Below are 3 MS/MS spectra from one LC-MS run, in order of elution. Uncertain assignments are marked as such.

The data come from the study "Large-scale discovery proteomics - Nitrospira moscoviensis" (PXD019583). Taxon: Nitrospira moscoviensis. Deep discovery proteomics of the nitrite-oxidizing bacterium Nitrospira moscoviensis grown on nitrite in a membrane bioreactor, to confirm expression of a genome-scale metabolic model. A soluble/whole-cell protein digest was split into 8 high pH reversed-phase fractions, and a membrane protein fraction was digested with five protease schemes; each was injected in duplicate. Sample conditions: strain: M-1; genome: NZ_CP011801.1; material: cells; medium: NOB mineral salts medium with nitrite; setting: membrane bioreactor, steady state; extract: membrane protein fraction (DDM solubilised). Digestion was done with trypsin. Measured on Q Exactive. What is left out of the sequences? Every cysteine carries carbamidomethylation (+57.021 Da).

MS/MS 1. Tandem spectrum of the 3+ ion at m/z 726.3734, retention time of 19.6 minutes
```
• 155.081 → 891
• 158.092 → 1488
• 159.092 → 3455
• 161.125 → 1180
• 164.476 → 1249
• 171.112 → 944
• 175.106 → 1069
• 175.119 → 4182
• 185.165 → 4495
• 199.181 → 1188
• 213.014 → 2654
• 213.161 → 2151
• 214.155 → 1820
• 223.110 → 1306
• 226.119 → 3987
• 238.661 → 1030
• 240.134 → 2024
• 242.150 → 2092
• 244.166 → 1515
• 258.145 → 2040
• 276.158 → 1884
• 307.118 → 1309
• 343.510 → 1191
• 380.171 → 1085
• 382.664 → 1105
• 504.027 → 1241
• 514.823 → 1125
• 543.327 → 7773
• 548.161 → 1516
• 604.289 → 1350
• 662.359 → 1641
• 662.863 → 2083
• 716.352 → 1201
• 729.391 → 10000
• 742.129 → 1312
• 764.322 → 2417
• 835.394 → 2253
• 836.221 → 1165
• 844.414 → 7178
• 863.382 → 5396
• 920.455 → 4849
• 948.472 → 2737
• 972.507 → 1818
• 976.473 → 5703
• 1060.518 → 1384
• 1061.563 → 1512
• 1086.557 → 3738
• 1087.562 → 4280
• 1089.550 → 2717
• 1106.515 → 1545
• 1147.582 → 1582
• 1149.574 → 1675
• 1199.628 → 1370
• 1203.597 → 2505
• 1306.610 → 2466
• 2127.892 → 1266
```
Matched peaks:
175.12  y1 +R
543.33  y5
729.39  y7 +GE
844.41  y8 +D
972.51  y9 +K
1086.56  y10 +N
1199.63  y11 +I
604.29  b5
764.32  b6 +C
382.66  b6++
863.38  b7 +V
976.47  b8 +L
1089.55  b9 +I
1203.60  b10 +N
158.09  y1-NH3
835.39  a7
948.47  a8
1061.56  a9
171.11  int(IG)
185.17  int(VL-CO)
213.16  int(VL)
1087.56  y10 iso1
ID: FDRNACVLINKDGEPIGTR with an M+2 precursor
How sure: 99%
Competing matches: n/a

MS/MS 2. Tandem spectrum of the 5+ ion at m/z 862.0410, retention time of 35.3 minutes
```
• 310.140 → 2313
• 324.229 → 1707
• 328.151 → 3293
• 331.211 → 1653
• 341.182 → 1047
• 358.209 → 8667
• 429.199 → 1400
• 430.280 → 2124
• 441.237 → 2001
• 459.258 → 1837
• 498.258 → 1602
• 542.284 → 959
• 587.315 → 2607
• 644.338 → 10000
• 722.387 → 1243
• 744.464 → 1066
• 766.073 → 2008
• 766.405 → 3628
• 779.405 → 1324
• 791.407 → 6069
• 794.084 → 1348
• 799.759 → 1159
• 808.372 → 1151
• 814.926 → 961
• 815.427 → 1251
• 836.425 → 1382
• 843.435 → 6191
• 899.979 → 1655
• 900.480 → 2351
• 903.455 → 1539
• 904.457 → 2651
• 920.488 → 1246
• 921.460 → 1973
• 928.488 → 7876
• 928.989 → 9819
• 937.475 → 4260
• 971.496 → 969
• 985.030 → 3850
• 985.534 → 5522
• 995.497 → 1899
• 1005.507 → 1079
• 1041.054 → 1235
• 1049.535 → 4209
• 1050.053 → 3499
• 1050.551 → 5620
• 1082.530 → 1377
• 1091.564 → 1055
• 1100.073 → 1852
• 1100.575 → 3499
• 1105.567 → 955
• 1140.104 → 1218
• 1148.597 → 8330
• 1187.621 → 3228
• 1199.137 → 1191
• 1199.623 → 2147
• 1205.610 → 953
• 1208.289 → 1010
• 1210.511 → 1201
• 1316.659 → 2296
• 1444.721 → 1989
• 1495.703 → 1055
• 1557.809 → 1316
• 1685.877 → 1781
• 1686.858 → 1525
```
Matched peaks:
358.21  y3 +PNK
459.26  y4 +T
587.32  y6 +GA
644.34  y7 +G
791.41  y8 +F
995.50  y10 +GF
498.26  y10++
1082.53  y11 +S
808.37  b6
921.46  b7 +I
1148.60  b9 +QV
1205.61  b10 +G
341.18  y3-NH3
903.46  b7-H2O
324.23  int(PLL)
904.46  b7-H2O iso1
ID: LEWQHNIQVGKPLLLTAGYQFREEQGDASGFFGGATPNK with an M+2 precursor
How sure: 85%
Competing matches: n/a

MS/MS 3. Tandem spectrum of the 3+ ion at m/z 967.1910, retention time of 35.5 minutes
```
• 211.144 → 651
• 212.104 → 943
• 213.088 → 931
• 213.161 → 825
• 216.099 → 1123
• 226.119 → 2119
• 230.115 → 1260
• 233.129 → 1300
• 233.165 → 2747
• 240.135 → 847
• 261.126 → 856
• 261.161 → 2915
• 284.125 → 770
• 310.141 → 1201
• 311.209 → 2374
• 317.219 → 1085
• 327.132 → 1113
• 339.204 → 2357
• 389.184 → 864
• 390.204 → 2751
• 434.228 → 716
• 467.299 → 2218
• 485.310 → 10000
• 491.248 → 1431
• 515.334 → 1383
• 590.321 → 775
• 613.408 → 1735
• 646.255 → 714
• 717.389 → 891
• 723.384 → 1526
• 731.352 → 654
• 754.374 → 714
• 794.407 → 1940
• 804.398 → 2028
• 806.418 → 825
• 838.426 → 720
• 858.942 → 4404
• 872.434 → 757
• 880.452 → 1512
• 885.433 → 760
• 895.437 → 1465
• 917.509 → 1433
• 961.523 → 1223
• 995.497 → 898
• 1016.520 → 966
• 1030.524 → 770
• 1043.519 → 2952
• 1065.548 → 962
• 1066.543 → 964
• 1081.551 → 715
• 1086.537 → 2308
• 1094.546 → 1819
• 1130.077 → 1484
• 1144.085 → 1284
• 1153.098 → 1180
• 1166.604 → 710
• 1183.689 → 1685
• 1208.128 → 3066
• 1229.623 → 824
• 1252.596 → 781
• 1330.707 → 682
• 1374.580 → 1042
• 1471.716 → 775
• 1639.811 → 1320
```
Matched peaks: nothing assigned
ID: unidentified